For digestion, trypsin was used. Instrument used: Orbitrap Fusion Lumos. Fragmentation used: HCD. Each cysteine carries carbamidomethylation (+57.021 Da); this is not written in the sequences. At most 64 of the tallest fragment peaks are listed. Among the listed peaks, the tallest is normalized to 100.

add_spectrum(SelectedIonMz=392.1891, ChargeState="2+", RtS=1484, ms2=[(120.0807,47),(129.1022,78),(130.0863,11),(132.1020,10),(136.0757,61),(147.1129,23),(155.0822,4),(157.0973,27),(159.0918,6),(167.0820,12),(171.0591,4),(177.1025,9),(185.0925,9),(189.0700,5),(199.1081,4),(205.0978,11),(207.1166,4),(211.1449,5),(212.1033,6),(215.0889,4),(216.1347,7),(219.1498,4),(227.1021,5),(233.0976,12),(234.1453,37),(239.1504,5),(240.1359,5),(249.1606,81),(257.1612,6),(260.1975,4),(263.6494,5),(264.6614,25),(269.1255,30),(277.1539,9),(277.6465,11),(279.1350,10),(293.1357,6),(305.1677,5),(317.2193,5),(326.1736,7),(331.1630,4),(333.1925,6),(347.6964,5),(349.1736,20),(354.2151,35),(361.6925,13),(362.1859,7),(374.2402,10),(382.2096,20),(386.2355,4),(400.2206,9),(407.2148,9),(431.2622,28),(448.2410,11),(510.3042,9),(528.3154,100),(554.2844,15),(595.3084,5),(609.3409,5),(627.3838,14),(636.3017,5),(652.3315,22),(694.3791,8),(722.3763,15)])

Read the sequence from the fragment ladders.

A precursor at m/z 392.1891 with charge 2+ means a neutral mass of 782.364 Da.

From a start of water plus a proton (19.018), the y ions read from the C-terminal end:
y1 147.1129: +128.0951 = K
y2 234.1453: +87.0324 = S
y3 349.1736: +115.0283 = D
y4 448.2410: +99.0674 = V
y5 595.3084: +147.0674 = F
y6 652.3315: +57.0231 = G
Last y -> MH+ (whole peptide): 131.04 = M

Sequence matched: MGFVDSK (theoretical mass 782.363 Da).

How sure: very high
Peak labels: y(1)-H2O 129.1022, F immonium 120.0807, y(2) 234.1453, y(1) 147.1129, y(6) 652.3315, y(3) 349.1736, y(4) 448.2410, y(1)-NH3 130.0863, y(2)-H2O 216.1347, y(5) 595.3084, b(2) 189.0700, y(3)-H2O 331.1630, b(2)-H2O 171.0591